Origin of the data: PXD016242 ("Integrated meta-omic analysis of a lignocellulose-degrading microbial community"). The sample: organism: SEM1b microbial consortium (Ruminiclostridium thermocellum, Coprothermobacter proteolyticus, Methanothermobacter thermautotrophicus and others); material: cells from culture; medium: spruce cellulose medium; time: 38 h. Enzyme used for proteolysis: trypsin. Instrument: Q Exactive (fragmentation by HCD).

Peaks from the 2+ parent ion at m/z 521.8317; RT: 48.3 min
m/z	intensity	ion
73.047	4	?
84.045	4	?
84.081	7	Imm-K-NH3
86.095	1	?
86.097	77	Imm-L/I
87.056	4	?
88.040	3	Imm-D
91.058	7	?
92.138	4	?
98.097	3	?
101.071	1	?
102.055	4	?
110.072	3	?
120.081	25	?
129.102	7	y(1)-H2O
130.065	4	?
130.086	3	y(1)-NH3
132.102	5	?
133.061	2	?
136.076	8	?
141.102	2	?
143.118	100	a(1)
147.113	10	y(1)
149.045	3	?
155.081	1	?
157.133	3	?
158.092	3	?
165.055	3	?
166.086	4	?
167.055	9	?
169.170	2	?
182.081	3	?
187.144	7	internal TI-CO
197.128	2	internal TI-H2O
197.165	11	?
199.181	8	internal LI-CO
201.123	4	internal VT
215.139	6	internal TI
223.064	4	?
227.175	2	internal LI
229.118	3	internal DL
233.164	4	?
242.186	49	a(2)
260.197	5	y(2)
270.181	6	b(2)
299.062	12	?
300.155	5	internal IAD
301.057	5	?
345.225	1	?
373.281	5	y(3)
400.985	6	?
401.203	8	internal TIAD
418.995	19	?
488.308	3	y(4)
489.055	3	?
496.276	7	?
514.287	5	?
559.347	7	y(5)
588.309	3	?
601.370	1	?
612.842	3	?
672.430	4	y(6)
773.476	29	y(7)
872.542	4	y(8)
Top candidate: (cam)-LVTIADLIK (0.90)
Modifications: carbamidomethylation on the N-terminus
Molecular formula: C48H87N11O14
Monoisotopic mass: 1041.6434 Da
Precursor mass error: +5.2 ppm
Intensity explained: 65%
Cleavages seen: 8 of 8
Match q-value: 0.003
Species: Acetivibrio thermocellus
Residues the ladder does not order: none